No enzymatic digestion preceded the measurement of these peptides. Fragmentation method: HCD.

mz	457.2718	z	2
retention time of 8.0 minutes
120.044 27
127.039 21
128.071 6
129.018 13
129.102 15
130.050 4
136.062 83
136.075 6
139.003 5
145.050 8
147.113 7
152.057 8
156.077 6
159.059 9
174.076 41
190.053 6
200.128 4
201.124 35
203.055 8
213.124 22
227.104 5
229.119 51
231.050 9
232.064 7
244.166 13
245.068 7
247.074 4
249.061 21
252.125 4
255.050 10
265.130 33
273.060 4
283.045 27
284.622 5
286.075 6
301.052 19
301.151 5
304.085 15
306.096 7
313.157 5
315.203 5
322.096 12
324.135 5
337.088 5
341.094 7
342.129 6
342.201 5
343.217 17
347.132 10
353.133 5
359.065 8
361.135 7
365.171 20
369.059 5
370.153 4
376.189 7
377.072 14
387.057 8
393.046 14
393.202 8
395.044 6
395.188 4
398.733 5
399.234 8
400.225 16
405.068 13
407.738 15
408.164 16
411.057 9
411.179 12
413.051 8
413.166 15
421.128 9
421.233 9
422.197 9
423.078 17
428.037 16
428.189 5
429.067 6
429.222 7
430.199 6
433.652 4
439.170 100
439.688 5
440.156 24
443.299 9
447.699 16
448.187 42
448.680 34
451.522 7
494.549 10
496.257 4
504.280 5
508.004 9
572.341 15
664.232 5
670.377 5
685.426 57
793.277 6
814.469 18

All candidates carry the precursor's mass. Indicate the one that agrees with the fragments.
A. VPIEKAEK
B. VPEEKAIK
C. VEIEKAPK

Choice C (VEIEKAPK). Matched ions (b and y): 3 for A, 3 for B and 12 for C.

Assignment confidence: high
Annotation:
mz,ion
685.426,y(6)
229.119,b(2)
201.124,a(2)
814.469,y(7)
343.217,y(6)^2
129.102,y(1)-H2O
407.738,y(7)^2
572.341,y(5)
244.166,y(2)
443.299,y(4)
147.113,y(1)
398.733,y(7)-H2O^2
342.201,b(3)
670.377,b(6)
315.203,y(3)